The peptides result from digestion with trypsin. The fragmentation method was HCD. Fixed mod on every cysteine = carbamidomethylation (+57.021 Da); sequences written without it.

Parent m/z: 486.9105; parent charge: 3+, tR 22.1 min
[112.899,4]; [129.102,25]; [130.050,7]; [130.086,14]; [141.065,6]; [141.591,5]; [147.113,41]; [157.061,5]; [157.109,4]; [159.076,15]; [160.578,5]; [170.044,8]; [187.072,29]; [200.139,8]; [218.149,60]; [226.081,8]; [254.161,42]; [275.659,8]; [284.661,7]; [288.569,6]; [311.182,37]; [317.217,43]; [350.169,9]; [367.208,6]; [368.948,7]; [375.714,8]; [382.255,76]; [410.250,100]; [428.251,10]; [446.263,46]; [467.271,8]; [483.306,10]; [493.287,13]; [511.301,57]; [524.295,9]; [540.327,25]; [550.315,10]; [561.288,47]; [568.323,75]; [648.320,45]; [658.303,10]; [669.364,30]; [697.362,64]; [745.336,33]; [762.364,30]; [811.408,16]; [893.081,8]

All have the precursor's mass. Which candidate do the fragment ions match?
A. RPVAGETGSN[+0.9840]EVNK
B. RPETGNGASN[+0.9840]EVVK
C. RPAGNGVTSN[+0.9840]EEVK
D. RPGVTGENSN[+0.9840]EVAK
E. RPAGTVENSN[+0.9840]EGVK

Candidate D. Matches (b and y ions) = 2 for A, 2 for B, 2 for C, 15 for D and 2 for E.

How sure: high
Ions assigned: 129.102 is y1-H2O, 130.086 is y1-NH3, 141.065 is internal-TG-H2O, 147.113 is y1, 159.076 is internal-TG, 187.072 is internal-GE, 200.139 is y2-H2O, 218.149 is y2, 254.161 is b2, 275.659 is b6-H2O²⁺, 284.661 is b6²⁺, 311.182 is b3, 317.217 is y3, 382.255 is a4, 410.250 is b4, 428.251 is y4-H2O, 446.263 is y4, 483.306 is a5, 493.287 is b5-H2O, 511.301 is b5, 540.327 is a6, 550.315 is b6-H2O, 561.288 is y5, 568.323 is b6, 648.320 is y6, 669.364 is a7, 697.362 is b7, 745.336 is y7-NH3, 762.364 is y7, 811.408 is b8